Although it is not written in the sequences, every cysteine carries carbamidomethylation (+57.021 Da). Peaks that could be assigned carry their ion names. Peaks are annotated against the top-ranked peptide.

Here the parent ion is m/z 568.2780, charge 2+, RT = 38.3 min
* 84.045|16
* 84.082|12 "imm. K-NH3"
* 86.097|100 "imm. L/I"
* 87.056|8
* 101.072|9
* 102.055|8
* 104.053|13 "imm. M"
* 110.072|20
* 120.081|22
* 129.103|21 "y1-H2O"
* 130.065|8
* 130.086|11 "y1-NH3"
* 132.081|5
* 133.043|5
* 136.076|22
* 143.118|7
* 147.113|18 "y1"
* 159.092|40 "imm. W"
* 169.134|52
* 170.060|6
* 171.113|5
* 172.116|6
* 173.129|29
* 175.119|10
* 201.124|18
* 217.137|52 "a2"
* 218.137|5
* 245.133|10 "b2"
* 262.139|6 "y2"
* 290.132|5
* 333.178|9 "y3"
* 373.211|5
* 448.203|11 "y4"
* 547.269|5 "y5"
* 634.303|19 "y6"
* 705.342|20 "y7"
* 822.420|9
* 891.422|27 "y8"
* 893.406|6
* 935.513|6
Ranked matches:
#1 IMWASVDADK: 99%
Formula: C50H78N12O16S; Theoretical neutral mass: 1134.5379 Da; Matched intensity: 56%; Bonds covered: 8 of 9; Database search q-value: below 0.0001; Order not shown by the fragments: I1-M2

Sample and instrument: The enzyme used for digestion was trypsin. The peptide ions were fragmented by HCD.